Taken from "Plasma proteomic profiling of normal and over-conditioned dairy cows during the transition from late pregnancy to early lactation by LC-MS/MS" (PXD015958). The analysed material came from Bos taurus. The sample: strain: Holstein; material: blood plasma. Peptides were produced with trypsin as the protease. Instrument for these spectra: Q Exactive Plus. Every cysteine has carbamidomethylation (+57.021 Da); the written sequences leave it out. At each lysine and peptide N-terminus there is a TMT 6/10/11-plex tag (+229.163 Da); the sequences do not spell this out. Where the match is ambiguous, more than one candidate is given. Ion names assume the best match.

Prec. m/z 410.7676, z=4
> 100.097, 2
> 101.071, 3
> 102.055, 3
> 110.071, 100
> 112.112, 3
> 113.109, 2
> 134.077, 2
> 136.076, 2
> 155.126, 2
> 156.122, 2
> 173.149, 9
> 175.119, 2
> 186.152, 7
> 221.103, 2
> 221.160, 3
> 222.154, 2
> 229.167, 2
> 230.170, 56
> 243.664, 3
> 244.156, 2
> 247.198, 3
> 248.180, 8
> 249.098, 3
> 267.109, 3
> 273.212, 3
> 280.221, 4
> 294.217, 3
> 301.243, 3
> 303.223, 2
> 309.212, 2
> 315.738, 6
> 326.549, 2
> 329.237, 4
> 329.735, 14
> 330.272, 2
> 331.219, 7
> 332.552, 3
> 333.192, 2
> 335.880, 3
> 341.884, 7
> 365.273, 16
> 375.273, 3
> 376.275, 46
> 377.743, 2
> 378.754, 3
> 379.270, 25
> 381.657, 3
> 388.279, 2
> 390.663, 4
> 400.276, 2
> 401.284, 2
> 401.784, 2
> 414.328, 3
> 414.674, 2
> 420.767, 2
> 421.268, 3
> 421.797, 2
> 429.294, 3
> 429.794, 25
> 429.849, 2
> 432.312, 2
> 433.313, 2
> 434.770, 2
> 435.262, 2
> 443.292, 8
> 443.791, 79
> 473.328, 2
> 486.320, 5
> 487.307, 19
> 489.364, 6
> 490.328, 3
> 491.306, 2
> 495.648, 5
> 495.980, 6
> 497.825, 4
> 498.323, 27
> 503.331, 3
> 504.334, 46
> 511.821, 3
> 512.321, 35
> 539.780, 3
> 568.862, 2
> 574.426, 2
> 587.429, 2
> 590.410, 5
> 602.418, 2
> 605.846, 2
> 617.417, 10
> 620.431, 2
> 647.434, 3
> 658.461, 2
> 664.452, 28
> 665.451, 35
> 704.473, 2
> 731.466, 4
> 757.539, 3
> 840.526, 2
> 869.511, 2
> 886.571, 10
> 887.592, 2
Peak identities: 101.071 immonium Q, 102.055 immonium E, 110.071 immonium H, 230.170 intact tag, 244.156 y2-NH3 2+, 249.098 internal EH-H2O, 267.109 internal EH, 294.217 b1 2+, 309.212 y3 2+, 329.735 b2 2+, 341.884 b5 3+, 376.275 y1, 377.743 y4 2+, 379.270 b3 2+, 443.791 b4 2+, 486.320 y2-H2O, 487.307 y2-NH3, 504.334 y2, 512.321 b5 2+, 568.862 b6 2+, 587.429 b1, 617.417 y3, 658.461 b2, 757.539 b3, 886.571 b4
Candidate peptides:
1. KAVEHIQK | very strong
PTMs: only the fixed ones | Formula: C66[13C]12H133N16[15N]3O18 | Mass error: +1.4 ppm | Explained intensity: 58% | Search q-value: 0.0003 | Protein: Apolipoprotein A-IV (APOA4, Q32PJ2) | Species: Bos taurus | Residues whose order the peaks leave open: none